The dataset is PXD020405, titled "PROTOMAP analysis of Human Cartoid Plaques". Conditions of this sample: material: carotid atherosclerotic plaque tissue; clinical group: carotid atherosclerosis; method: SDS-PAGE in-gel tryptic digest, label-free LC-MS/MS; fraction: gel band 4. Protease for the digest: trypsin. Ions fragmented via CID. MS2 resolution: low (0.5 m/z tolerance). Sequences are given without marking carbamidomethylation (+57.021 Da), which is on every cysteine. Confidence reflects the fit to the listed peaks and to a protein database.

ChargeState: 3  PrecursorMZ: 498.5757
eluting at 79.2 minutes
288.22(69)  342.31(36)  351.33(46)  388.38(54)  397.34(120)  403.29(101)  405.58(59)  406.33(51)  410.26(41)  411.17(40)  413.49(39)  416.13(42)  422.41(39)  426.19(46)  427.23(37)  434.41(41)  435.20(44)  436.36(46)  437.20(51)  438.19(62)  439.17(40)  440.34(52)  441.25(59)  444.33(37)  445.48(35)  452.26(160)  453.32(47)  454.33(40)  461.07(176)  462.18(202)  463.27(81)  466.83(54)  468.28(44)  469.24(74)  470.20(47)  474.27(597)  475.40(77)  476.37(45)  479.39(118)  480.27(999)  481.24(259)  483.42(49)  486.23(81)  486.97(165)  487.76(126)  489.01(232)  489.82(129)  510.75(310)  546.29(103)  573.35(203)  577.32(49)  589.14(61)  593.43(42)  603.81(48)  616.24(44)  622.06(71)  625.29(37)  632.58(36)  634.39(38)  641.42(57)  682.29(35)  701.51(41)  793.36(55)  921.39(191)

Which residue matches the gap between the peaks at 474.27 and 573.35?
That is a gap of 99.08, so it matches valine (V) (residue mass 99.07).

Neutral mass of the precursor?
It comes to 1492.705 Da, via (m/z − 1.00728) × 3.

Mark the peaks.
y2: 288.22
y3: 403.29
y4: 474.27
y5: 573.35
y6++: 351.33
y11++: 625.29
b5: 577.32
b7: 793.36
b7++: 397.34
b8: 921.39
b8++: 461.07
b9++: 510.75
b10++: 546.29
b11++: 603.81
b8-H2O++: 452.26
y4 isotope: 475.40

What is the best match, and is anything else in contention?
MLGQM[Oxidation]TDQVADLR (highly likely) / M[Oxidation]LGQMTDQVADLR (less likely)
The fragments leave the site open.